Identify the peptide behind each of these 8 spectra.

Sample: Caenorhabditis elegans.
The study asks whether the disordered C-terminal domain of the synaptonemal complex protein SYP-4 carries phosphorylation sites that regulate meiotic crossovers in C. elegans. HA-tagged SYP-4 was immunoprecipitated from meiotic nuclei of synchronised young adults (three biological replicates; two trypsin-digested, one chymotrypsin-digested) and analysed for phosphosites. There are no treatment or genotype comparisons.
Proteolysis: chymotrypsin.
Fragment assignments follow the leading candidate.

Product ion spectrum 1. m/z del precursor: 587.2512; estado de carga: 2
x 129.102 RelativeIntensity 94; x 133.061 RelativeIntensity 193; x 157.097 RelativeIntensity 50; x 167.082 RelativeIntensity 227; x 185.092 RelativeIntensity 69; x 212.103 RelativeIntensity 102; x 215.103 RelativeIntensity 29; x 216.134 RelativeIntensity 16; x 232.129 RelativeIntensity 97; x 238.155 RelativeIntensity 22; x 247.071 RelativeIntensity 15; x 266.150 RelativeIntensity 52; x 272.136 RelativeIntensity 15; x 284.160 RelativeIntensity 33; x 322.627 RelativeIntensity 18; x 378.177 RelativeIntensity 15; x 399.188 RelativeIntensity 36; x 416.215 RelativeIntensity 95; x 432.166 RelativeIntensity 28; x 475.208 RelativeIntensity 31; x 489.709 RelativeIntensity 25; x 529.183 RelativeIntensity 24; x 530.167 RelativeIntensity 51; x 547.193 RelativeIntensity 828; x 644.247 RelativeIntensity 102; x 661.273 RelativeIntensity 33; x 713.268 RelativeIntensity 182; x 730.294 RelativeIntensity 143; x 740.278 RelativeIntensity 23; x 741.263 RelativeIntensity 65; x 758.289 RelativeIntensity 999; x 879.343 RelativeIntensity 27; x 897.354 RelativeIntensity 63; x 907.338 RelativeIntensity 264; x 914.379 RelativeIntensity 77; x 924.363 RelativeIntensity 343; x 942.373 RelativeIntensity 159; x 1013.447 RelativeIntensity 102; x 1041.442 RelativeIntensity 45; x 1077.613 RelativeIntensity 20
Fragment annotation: 758.289 = b6 | 547.193 = b4 | 924.363 = b8-H2O | 167.082 = internal PS-H2O | 133.061 = y1 | 942.373 = b8 | 730.294 = a6 | 644.247 = b5 | 212.103 = internal PN | 1013.447 = a9 | 232.129 = y2 | 416.215 = y4 | 914.379 = a8 | 185.092 = internal PS | 741.263 = b6-NH3 | 266.150 = internal PSV-H2O | 530.167 = b4-NH3 | 157.097 = internal PS-CO | 1041.442 = b9 | 399.188 = y4-NH3 | 284.160 = internal PSV | 215.103 = y2-NH3 | 432.166 = b3 | 529.183 = b4-H2O | 740.278 = b6-H2O | 322.627 = b5++ | 272.136 = b2
Top candidate: RDC(cam)DPNPSVN - 99%
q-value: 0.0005

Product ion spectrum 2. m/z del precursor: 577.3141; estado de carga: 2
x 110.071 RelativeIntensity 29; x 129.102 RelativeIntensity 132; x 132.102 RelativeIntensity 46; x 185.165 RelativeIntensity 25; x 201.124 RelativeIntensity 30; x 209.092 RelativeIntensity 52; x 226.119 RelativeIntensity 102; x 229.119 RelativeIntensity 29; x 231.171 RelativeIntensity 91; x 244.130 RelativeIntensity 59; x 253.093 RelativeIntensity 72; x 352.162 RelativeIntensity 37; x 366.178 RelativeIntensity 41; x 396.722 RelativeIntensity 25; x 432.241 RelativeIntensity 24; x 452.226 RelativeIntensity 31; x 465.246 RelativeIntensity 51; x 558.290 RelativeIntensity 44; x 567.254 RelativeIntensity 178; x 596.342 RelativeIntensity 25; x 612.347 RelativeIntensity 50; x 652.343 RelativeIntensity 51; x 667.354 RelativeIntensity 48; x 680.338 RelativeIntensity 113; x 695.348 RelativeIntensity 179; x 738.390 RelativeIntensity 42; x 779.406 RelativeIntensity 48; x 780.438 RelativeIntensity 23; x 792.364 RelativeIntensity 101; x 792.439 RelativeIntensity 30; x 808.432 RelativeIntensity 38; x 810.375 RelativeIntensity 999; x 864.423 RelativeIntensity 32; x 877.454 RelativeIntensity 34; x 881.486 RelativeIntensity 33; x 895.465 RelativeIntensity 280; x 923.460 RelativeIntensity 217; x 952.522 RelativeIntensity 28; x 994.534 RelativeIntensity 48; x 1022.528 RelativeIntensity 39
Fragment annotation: 810.375 = b7 | 895.465 = a8 | 923.460 = b8 | 695.348 = b6 | 226.119 = b2-H2O | 792.364 = b7-H2O | 231.171 = y2 | 253.093 = internal HD | 244.130 = b2 | 465.246 = internal VHDI | 994.534 = a9 | 667.354 = a6 | 132.102 = y1 | 558.290 = b5 | 366.178 = internal HDI | 1022.528 = b9 | 352.162 = internal VHD | 452.226 = internal SQVH | 201.124 = internal DI-CO | 110.071 = H immonium | 229.119 = internal DI | 596.342 = y5
Top candidate: DKSQVHDIVL - 98%
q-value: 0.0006

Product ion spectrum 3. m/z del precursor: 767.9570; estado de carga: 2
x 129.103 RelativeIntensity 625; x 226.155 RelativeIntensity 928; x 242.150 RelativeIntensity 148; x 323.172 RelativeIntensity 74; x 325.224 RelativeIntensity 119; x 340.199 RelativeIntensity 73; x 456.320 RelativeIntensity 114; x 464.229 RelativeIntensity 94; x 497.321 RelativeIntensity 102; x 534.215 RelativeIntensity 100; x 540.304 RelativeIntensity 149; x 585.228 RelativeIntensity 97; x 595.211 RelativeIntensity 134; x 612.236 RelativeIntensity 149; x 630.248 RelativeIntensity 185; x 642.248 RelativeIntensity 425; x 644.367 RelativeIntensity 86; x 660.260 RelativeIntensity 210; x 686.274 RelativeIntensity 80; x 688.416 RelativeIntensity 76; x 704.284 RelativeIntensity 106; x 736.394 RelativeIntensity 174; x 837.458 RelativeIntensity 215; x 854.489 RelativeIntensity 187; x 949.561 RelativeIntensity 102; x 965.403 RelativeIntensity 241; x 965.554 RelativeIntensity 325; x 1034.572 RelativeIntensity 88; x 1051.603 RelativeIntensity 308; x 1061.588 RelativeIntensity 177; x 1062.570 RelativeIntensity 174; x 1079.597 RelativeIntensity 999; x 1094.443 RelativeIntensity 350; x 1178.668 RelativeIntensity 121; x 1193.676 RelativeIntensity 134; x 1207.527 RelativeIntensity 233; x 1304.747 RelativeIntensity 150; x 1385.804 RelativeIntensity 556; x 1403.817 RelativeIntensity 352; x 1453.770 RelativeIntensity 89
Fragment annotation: 1079.597 = b9 | 1385.804 = b12-H2O | 1403.817 = b12 | 965.554 = b8 | 1051.603 = a9 | 837.458 = b7 | 1061.588 = b9-H2O | 1062.570 = b9-NH3 | 1304.747 = b11 | 540.304 = b9++ | 242.150 = b2 | 325.224 = internal PKV | 456.320 = y4 | 497.321 = b4 | 644.367 = b11-NH3++ | 340.199 = internal KNP
Top candidate: LQVRPNEKNPKVL - 99%
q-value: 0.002

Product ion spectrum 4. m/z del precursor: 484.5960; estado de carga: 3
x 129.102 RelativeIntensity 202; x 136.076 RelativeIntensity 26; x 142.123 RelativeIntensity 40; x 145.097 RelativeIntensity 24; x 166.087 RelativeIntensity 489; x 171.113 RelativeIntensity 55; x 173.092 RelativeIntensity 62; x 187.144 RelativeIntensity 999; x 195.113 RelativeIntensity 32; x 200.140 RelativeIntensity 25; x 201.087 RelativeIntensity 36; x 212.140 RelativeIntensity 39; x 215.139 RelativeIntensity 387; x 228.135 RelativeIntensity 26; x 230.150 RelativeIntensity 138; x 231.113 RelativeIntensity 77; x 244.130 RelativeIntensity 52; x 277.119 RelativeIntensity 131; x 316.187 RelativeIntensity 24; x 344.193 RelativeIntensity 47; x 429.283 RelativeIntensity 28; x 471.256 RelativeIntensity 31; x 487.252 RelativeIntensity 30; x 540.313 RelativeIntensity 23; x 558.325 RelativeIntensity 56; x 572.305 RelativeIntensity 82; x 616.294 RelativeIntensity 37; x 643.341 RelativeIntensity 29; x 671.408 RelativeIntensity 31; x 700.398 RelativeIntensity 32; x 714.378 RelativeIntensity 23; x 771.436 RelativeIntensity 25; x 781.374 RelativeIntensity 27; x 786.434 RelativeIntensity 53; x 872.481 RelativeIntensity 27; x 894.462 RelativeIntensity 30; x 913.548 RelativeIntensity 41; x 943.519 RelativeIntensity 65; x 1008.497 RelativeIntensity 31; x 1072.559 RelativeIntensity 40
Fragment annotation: 187.144 = a2 | 166.087 = y1 | 215.139 = b2 | 230.150 = internal TK | 277.119 = y2-H2O | 173.092 = internal TA | 558.325 = b5 | 786.434 = b7 | 244.130 = internal DK | 344.193 = internal TKN | 212.140 = internal TK-H2O | 201.087 = internal AE | 1008.497 = y9 | 471.256 = internal KNID | 671.408 = b6 | 894.462 = y8 | 781.374 = y7 | 228.135 = internal NI | 200.140 = internal NI-CO | 316.187 = b3 | 145.097 = internal TA-CO | 540.313 = b5-H2O
Top candidate: TITKNIDKTAAEF - 99%
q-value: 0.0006

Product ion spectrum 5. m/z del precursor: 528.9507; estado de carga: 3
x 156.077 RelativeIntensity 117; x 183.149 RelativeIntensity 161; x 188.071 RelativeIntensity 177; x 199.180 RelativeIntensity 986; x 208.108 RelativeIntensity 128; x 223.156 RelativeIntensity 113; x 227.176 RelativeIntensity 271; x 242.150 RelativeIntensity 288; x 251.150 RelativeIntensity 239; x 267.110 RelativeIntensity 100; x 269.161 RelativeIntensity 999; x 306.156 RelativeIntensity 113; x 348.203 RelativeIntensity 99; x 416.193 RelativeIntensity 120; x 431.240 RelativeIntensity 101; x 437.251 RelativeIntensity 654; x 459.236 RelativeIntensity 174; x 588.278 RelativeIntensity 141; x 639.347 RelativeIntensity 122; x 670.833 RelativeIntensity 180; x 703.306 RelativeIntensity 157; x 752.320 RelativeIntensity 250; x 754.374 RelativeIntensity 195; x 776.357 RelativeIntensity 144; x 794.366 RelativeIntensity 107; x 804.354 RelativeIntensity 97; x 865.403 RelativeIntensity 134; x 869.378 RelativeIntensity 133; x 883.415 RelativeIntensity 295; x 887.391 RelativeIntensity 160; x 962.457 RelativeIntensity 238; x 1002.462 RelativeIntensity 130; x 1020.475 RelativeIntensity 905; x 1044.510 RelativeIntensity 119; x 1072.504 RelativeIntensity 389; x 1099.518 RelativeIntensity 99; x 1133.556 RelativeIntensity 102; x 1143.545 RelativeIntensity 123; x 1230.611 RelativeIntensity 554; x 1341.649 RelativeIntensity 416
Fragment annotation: 269.161 = y2 | 199.180 = a2 | 1020.475 = y9 | 437.251 = y4 | 1230.611 = y11 | 1341.649 = y12-NH3 | 883.415 = y8 | 242.150 = internal LQ | 227.176 = b2 | 251.150 = y2-H2O | 754.374 = y7 | 670.833 = y12-H2O++ | 865.403 = y8-H2O | 1002.462 = y9-H2O | 639.347 = y6 | 306.156 = internal PAH | 1133.556 = y10 | 267.110 = internal HE | 348.203 = internal PIH
Top candidate: ILQPIHEDTTPAHL - 99%
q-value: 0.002

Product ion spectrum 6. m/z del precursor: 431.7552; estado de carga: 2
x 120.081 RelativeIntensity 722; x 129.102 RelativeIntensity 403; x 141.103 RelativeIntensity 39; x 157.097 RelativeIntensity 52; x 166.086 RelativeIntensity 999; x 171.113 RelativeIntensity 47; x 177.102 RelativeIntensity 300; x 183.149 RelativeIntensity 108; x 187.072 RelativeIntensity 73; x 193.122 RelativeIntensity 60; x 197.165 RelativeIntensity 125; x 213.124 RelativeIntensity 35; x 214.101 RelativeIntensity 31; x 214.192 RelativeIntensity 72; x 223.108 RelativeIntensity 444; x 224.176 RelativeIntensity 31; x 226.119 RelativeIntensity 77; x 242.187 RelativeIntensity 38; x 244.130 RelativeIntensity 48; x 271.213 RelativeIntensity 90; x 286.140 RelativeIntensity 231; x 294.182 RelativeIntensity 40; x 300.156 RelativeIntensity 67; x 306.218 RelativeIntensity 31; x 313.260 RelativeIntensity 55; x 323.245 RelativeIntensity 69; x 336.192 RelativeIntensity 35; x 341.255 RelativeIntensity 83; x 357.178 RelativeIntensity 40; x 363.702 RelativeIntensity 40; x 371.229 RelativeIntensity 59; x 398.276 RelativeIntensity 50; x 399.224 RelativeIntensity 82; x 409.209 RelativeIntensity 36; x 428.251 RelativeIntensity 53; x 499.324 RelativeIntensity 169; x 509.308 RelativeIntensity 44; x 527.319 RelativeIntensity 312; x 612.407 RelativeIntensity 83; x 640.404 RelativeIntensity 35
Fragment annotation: 166.086 = y1 | 120.081 = F immonium | 223.108 = y2 | 129.102 = internal VG-CO | 527.319 = b5 | 286.140 = internal VGE | 499.324 = a5 | 612.407 = a6 | 341.255 = b3 | 399.224 = internal IVGE | 187.072 = internal GE | 214.192 = a2 | 323.245 = b3-H2O | 300.156 = internal GEI | 313.260 = a3 | 157.097 = internal VG | 398.276 = b4 | 171.113 = internal IG | 509.308 = b5-H2O | 357.178 = internal GEIG | 242.187 = b2 | 640.404 = b6 | 336.192 = y3 | 224.176 = b2-H2O
Top candidate: KIVGEIGF - 99%
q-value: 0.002

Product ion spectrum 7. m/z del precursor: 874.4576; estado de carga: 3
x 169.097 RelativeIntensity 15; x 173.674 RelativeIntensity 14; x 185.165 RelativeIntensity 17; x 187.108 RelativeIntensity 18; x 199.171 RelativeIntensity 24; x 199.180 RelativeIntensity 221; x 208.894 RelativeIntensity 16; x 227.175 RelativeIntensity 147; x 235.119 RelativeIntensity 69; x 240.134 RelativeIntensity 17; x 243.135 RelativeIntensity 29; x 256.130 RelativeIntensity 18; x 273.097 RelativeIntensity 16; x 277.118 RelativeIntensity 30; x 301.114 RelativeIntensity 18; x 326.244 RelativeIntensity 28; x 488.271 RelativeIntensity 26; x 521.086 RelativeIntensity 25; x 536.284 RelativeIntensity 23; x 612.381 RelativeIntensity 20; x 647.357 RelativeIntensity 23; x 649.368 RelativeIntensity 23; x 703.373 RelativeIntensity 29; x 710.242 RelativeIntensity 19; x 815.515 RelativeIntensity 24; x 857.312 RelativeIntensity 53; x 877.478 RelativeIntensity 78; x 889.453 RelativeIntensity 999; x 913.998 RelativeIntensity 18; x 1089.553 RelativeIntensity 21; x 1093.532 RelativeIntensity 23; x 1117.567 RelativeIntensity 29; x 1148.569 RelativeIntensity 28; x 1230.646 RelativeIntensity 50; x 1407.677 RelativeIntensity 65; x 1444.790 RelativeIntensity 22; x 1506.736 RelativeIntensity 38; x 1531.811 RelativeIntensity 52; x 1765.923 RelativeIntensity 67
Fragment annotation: 889.453 = y8 | 199.180 = a2 | 227.175 = b2 | 235.119 = internal PH | 1765.923 = y16 | 1531.811 = y14 | 1230.646 = y11 | 1117.567 = y10 | 326.244 = b3 | 1148.569 = y22++ | 536.284 = internal PHSTI | 649.368 = internal PHSTII | 1444.790 = y13 | 187.108 = internal VS | 169.097 = internal VS-H2O
Top candidate: LLVSSGSPDPHSTIIIDPRTGVSSW - 90%
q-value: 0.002

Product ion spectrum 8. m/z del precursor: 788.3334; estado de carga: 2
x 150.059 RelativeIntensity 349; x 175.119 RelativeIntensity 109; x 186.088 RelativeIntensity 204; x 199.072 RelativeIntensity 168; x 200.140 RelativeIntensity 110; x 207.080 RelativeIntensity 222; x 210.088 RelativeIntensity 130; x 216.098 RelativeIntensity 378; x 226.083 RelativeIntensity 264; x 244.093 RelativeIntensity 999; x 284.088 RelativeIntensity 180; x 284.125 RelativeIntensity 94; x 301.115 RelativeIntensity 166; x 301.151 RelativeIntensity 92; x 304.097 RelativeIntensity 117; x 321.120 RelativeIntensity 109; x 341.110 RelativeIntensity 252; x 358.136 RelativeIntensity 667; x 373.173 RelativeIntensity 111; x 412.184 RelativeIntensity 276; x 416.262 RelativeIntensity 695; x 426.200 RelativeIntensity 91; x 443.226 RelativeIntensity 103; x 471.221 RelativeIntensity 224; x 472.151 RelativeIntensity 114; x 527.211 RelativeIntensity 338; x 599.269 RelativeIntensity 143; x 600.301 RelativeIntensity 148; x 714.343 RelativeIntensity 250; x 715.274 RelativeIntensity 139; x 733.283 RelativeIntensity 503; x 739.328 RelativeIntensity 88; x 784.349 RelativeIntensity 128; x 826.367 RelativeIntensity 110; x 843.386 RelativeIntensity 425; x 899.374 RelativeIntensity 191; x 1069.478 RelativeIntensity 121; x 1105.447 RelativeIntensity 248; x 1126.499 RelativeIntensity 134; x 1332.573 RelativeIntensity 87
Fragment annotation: 244.093 = b2 | 358.136 = b3 | 733.283 = y7 | 843.386 = b7 | 216.098 = a2 | 150.059 = y1 | 527.211 = internal PEGQD | 412.184 = internal PEGQ | 226.083 = b2-H2O | 341.110 = b3-NH3 | 714.343 = b6 | 1105.447 = y10 | 471.221 = b4 | 207.080 = y2 | 186.088 = internal GQ | 301.115 = internal GQD | 715.274 = y7-H2O | 1126.499 = b10 | 1069.478 = b9 | 304.097 = y3-H2O | 373.173 = internal KDE | 826.367 = b7-NH3 | 443.226 = a4 | 284.125 = internal PEG | 1332.573 = y12
Top candidate: NENIKDEPEGQDGM - 99%
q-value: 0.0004